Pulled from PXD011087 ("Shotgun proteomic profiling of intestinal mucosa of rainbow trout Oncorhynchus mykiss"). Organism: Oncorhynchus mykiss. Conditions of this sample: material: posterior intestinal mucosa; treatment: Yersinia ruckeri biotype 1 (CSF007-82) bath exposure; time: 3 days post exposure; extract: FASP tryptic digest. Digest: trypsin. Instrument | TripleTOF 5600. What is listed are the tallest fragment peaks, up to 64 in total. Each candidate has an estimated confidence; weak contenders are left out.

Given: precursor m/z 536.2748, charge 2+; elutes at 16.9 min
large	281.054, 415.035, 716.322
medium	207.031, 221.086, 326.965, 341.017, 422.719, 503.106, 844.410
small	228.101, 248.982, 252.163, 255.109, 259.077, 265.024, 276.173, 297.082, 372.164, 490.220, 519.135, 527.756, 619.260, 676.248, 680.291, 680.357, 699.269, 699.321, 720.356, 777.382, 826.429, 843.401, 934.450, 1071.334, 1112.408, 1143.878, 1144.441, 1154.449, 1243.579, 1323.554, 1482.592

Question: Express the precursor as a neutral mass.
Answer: Multiplying (m/z − 1.00728) by 2 gives a neutral mass of 1070.535 Da.

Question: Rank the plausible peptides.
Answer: NLKPEDAER (confidence 0.95)

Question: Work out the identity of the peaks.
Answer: 422.719 -> y7^2, 490.220 -> y4, 527.756 -> p-NH3^2, 619.260 -> y5, 716.322 -> y6, 844.410 -> y7

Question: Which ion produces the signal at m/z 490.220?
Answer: m/z 490.220 is labelled y4, which refers to the last 4 residues (DAER), charge 1+.

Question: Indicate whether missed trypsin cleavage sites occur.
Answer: None present.

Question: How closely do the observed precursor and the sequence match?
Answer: Since the calculated m/z is 536.2751, the error works out to -0.6 ppm.

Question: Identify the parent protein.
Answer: Catalase (LOC110493756, A0A8C7RK74), residues 244 to 252.